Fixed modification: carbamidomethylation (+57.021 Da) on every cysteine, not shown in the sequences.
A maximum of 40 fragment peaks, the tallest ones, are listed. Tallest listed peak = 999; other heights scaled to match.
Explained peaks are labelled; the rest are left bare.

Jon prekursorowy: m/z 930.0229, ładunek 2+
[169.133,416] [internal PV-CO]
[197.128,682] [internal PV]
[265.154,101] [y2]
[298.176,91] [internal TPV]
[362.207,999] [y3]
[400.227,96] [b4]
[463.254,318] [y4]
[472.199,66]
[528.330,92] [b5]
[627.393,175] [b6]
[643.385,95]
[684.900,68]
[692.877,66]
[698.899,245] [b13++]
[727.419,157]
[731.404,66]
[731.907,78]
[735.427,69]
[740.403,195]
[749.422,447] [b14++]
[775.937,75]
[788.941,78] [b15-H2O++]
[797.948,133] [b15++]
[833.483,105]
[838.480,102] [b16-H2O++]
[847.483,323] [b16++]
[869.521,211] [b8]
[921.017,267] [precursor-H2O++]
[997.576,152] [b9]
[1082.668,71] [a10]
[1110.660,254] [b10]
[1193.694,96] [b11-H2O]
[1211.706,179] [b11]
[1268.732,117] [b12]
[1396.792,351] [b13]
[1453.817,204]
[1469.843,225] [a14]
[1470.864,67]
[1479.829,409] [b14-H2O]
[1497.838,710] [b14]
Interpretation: TRAAKVLEQLTGQTPVF (99%)
Chemical formula: C83H139N23O25; Share of listed intensity explained: 85%; Bond coverage: 12 of 16; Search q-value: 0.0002; Protein: Large ribosomal subunit protein uL5 (RPL11, P62913); Protein positions: 34-50; Taxon: Homo sapiens

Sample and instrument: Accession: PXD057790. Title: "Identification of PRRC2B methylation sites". The sample comes from Homo sapiens. Experimental condition: strain: HEK 293T; extract: chymotrypsin digest. enzyme=chymotrypsin. Spectra from Q Exactive, fragmentation method HCD.